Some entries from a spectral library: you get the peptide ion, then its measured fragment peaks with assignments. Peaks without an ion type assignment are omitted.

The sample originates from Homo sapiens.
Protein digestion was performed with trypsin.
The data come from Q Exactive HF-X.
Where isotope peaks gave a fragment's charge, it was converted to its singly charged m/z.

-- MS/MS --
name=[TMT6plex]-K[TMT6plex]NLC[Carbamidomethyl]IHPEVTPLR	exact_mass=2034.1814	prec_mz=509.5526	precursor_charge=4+
      m/e      Int.     label
=============================
  102.055       101    imm(E)
  110.072       900    imm(H)
  112.087        36 imm(R-NH3)
  133.043        51 imm(C(cam))
  158.093        54    y1-NH3
  175.119       436        y1
  183.150        43 PL-CO internal
  199.108       225 TP internal
  211.145        38 PL internal
  227.103       194 PE internal
  230.171       723 cleaved tag
  235.119        32 HP internal
  271.177        31    y2-NH3
  326.172        58 PEV internal
  368.230       146    y3-NH3
  385.257       149        y3
  486.305       174        y4
  559.435        32        a1
  585.374       300        y5
  587.429        52        b1
  696.404        34    y6-H2O
  701.473       111        b2
  714.417       240        y6
  786.563       151        a3
  811.469       334        y7
  814.555       244        b3
  946.593       517        a4
  974.587       999        b4
 1059.677       260        a5
 1087.672       274        b5
 1224.730       119        b6
 1450.826        75        b8
Match confidence: near certain

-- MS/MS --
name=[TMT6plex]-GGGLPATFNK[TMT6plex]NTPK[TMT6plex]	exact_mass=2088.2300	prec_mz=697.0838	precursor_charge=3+
      m/e      Int.     label
=============================
  120.081        41    imm(F)
  230.171       827 cleaved tag
  287.192        31        b1
  344.214        33        b2
  376.277       113        y1
  401.236       135        b3
  473.330       323        y2
  486.325       182        a4
  514.320       264        b4
  574.378        54        y3
  653.901        24      y7^2
  688.421        61        y4
  691.086        21 precursor-H2O^3
  783.458        47        b7
 1044.571        30        b9
 1045.679        51        y5
 1159.722        44        y6
 1373.841        52       a10
 1401.831        42       b10
 1407.842        32        y8
 1515.874        79       b11
 1575.931       213       y10
 1588.926        76       a12
 1616.924        74       b12
 2089.243       999 precursor
Match confidence: near certain